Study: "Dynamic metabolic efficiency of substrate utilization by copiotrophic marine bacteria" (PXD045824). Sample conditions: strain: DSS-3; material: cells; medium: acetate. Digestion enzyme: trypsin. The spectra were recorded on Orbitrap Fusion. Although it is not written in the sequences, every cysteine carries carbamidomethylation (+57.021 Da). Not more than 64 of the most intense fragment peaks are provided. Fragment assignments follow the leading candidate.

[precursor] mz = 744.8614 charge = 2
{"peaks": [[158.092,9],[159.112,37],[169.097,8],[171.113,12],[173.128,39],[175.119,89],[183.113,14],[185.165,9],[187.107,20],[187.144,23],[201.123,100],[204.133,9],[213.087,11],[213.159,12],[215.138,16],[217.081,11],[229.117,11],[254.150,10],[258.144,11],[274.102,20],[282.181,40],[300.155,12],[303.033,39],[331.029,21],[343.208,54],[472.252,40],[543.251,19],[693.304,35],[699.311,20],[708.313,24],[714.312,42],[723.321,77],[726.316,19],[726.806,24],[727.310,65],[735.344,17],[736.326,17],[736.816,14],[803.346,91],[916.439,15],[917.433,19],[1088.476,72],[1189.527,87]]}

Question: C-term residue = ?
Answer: Arginine (R).

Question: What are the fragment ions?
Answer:
| m/z | ion |
|---|---|
| 158.092 | y(1)-17 |
| 159.112 | internal-SV-28 |
| 169.097 | internal-PA |
| 173.128 | a(2) |
| 175.119 | y(1) |
| 183.113 | b(2)-18 |
| 187.107 | internal-SV |
| 201.123 | b(2) |
| 217.081 | internal-SE |
| 229.117 | internal-DI |
| 258.144 | internal-VTG |
| 274.102 | internal-TGD |
| 282.181 | b(3)-18 |
| 343.208 | y(3) |
| 472.252 | y(4) |
| 803.346 | y(7) |
| 916.439 | y(8) |
| 1088.476 | y(10) |
| 1189.527 | y(11) |

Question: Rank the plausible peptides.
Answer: ISVTGDISEDEPAR
Certainty: 99%
Other contenders: none in contention

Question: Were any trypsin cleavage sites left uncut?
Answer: It has none.

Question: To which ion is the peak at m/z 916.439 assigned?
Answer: At m/z 916.439 the ion is y(8), which denotes the last 8 residues (ISEDEPAR), charge 1+.

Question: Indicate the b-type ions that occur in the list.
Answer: b2.

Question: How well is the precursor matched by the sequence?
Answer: By calculation the m/z is 744.8625, which means an error of -1.4 ppm.